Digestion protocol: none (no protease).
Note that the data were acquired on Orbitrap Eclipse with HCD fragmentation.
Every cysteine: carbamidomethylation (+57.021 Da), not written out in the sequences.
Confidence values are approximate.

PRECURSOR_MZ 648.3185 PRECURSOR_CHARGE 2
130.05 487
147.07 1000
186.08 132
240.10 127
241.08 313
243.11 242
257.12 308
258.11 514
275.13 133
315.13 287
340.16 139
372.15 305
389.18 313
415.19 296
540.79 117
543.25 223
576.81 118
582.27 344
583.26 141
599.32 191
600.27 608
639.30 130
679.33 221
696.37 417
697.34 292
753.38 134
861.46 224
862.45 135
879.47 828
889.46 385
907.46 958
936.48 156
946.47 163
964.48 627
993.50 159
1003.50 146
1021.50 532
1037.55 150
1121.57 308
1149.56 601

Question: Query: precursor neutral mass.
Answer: 1294.622 Da, i.e. (m/z − 1.00728) × 2.

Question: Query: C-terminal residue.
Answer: Glutamine, i.e. Q.

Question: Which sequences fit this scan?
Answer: EERQGPPLGGQQ 0.99

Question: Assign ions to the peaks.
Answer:
* 130.05 = y1-NH3+
* 147.07 = y1+
* 186.08 = int QG
* 241.08 = b2-H2O+
* 243.11 = int GGQ
* 257.12 = y2-H2O+
* 258.11 = y2-NH3+
* 275.13 = y2+
* 315.13 = y3-NH3+
* 340.16 = b6-H2O++
* 372.15 = y4-NH3+
* 389.18 = y4+
* 415.19 = b3+
* 543.25 = b4+
* 582.27 = b5-H2O+
* 599.32 = y6+
* 600.27 = b5+
* 679.33 = y7-NH3+
* 696.37 = y7+
* 753.38 = y8+
* 879.47 = a8+
* 889.46 = b8-H2O+
* 907.46 = b8+
* 946.47 = b9-H2O+
* 964.48 = b9+
* 993.50 = a10+
* 1003.50 = b10-H2O+
* 1021.50 = b10+
* 1037.55 = y10+
* 1121.57 = a11+
* 1149.56 = b11+

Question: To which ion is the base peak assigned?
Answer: m/z 147.07: y1+, the last residue (Q), charge 1+.

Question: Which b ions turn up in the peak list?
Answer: b3, b4, b5, b8, b9, b10 and b11.